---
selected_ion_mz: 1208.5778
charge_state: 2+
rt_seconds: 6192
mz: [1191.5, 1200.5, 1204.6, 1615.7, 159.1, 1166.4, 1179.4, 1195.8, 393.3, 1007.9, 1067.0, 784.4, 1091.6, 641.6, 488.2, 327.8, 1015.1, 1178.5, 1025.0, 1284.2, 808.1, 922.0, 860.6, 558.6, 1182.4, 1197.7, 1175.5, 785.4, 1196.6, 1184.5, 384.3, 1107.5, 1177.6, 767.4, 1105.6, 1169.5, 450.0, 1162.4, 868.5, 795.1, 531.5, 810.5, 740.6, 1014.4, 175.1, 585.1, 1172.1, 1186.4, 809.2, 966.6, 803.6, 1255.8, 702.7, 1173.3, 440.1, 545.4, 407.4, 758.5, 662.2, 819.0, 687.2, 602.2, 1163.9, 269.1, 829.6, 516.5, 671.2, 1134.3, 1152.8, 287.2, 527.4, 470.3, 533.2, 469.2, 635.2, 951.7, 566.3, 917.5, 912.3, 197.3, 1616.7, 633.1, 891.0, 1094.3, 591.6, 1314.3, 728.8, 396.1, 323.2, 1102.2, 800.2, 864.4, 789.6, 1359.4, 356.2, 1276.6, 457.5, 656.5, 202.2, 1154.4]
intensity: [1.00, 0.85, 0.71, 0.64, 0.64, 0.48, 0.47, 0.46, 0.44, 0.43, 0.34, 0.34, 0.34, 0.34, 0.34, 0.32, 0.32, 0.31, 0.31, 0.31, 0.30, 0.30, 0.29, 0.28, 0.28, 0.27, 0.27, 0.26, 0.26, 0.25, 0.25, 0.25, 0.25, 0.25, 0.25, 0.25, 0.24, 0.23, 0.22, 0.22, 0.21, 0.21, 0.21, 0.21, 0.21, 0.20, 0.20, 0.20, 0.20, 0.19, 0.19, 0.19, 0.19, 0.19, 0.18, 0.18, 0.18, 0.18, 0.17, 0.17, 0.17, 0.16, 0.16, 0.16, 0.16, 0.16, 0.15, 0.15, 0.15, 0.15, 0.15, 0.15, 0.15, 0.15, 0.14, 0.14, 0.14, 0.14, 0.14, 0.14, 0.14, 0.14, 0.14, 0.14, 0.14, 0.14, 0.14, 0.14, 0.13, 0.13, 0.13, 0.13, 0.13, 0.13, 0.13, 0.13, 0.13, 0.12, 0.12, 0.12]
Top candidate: ITWSGGSLPDEQIDEFTFFAR - 99%
Modifications: none
Chemical formula: C111H158N26O35
Precursor mass error: +1.1 ppm
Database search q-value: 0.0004
Measured neutral mass: 2415.141 Da
Stretches of unproven order: I1-S4, S7-L8, P9-D14, E15-F16, T17-F18, F19-A20
Peak identities: 159.1 = W immonium, 175.1 = y1, 197.3 = b2-H2O, 393.3 = y3, 470.3 = b4-H2O, 488.2 = b4, 527.4 = b5-H2O, 545.4 = b5, 602.2 = b6, 641.6 = y5, 784.4 = b8-H2O, 808.1 = y13^2, 917.5 = y7, 1200.5 = prec-NH3^2

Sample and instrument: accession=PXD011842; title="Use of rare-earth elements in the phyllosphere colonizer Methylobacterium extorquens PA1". The sample is from Methylorubrum extorquens PA1. Sample details: strain: PA1; material: bacterial cells; setting: in planta (Arabidopsis thaliana phyllosphere). The proteins were cleaved with trypsin. How were the spectra acquired? On Orbitrap Fusion, using HCD. MS2 resolution: low (0.5 m/z tolerance).